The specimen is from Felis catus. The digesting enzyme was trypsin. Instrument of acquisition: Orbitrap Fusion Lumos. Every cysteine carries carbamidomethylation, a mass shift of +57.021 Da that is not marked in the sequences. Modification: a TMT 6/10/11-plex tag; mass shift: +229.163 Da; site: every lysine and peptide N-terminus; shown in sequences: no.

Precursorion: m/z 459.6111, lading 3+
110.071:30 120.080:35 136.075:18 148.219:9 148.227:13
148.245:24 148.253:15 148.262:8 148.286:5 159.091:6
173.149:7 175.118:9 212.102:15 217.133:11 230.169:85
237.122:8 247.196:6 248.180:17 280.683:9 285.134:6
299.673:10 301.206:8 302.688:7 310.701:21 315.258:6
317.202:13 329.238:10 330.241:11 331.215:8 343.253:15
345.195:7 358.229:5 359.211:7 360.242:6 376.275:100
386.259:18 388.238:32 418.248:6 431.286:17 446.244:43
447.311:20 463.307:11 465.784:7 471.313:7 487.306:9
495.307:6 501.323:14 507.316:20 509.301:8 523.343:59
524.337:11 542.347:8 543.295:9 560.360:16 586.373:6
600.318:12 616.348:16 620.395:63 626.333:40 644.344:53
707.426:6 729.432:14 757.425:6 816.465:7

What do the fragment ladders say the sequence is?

The precursor ion at m/z 459.6111 carries charge 3+, so its neutral mass is 1375.811 Da.

The y series is read from the C-terminus and starts from water plus a proton (19.018):
y1 376.275: +357.257 = K(+229.16)
y2 523.343: +147.068 = F
y3 620.395: +97.052 = P
Remainder from the last y ion to MH+: 756.42 = residues not identified by this step

b fragments, read from the N-terminus, starting with one proton (1.007):
b1 317.202: +316.195 = S with the terminal +229.16
b2 446.244: +129.042 = E
b3 543.295: +97.051 = P
b4 644.344: +101.049 = T
b5 757.425: +113.081 = L/I
Whole peptide (MH+, less water) minus the last b ion: 601.38 = residues not identified by this step

SEPTIPFK, calculated mass 1375.812 Da, is the peptide that was matched. The masses do not tell L from I, so that choice is not read from the ladders.

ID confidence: very high
What each peak is:
  120.08 Imm-F
  230.17 cleaved tag
  310.70 y3²⁺
  317.20 b1
  376.28 y1
  418.25 a2
  446.24 b2
  523.34 y2
  543.30 b3
  616.35 a4
  620.40 y3
  626.33 b4-H2O
  644.34 b4
  729.43 a5
  757.43 b5